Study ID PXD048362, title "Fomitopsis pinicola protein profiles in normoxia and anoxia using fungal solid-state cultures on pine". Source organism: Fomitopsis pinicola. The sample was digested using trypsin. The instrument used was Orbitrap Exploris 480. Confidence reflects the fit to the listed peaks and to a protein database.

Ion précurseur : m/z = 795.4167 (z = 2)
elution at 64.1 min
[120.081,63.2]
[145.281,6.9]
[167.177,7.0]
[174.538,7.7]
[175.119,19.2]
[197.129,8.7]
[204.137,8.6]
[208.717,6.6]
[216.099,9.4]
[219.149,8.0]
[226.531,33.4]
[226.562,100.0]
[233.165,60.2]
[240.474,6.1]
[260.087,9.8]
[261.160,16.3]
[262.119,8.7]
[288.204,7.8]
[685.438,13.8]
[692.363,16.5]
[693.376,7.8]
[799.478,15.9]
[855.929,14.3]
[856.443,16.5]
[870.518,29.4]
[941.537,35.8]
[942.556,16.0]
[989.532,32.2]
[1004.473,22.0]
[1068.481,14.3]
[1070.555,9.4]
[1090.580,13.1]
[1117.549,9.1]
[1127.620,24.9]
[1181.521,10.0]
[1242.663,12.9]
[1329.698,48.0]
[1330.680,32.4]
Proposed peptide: FISDGEAANGNILLR
ID confidence: very strong
Molecular formula: C69H112N20O23
Monoisotopic mass: 1588.8209 Da
Explained intensity: 35%
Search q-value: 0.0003
Protein match: DNA sliding clamp PCNA (FOMPIDRAFT_1168664, S8DW16)
Observed mass: 1588.819 Da
Order not fixed by the main ion series: F1-I2, G5-A7, G10-L13
Peak assignments: 120.08 -> immonium F | 175.12 -> y1 | 233.17 -> a2 | 260.09 -> internal SDG | 261.16 -> b2 | 288.20 -> y2 | 685.44 -> y6 | 799.48 -> y7 | 870.52 -> y8 | 1127.62 -> y11 | 1242.66 -> y12